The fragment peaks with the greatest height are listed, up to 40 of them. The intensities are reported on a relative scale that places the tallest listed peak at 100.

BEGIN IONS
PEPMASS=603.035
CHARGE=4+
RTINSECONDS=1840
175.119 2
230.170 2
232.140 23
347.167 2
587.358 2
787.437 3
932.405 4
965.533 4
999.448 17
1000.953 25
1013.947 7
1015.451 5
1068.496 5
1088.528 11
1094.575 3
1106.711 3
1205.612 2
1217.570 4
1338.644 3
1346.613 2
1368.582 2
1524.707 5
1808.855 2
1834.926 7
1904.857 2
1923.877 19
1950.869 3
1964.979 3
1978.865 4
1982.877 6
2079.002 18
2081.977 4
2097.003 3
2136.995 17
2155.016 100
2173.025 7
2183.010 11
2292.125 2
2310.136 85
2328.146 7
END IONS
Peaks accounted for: [(232.14, "y2"), (1088.53, "b8-H3PO4"), (1015.45, "y15-H2O^2"), (1524.71, "y11"), (1217.57, "b9-H3PO4"), (965.53, "y6"), (787.44, "b5-H3PO4"), (1338.64, "y9"), (1964.98, "b13-H3PO4"), (1094.58, "y7"), (347.17, "y3"), (1346.61, "b10-H3PO4"), (1205.61, "y8-H2O"), (175.12, "y1"), (587.36, "b3-H3PO4")]
Possible peptides:
- [TMTpro]-GS[Phospho]RAEGEDEEGK[TMTpro]EDGR (99%)
Explained intensity: 17%; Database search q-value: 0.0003; Species: Mus musculus; Precursor neutral mass: 2408.111 Da

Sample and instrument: This sample is of Mus musculus origin. Recorded for this sample: material: chondrocytes; extract: phosphopeptide enriched (Fe-NTA); fraction: 12. Protein cleavage by trypsin. Acquired on Orbitrap Fusion Lumos.